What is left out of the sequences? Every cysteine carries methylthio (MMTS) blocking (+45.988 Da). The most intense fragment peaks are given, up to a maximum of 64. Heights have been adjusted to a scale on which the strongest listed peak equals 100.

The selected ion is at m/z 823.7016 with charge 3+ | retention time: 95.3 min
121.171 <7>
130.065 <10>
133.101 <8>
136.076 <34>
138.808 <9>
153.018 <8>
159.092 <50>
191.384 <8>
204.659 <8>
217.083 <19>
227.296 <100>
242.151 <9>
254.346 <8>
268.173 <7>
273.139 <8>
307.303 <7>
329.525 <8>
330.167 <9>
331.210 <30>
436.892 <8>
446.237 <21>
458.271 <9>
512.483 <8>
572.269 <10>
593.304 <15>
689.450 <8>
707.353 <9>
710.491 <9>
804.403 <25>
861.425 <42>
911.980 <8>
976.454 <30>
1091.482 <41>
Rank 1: SELQGGITGGEYWDDGPNFDGVR (prob. 99%)
Modifications: none
Chemical formula: C107H153N29O39
Theoretical neutral mass: 2468.0880 Da
Precursor mass error: -2.1 ppm
Bonds covered: 11 of 22
Measured neutral mass: 2468.083 Da
Order not shown by the fragments: S1-E2, Q4-G6, I7-W13, G21-R23
Peak annotations:
ion	m/z
imm Y	136.076
imm W	159.092
b2	217.083
int. LQ	242.151
b3	330.167
y3	331.210
y4	446.237
b6	572.269
y5	593.304
y6	707.353
y7	804.403
y8	861.425
y9	976.454
y10	1091.482

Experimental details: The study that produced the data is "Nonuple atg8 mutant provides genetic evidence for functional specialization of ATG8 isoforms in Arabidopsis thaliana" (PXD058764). Sample: Arabidopsis thaliana. Sample conditions: strain: Col-0; material: seedlings, 7-day-old; extract: streptavidin pull-down of biotinylated proteins, on-bead trypsin digest. Proteins were subjected to digestion with trypsin. Fragment spectra were generated by HCD and measured on Orbitrap Exploris 480.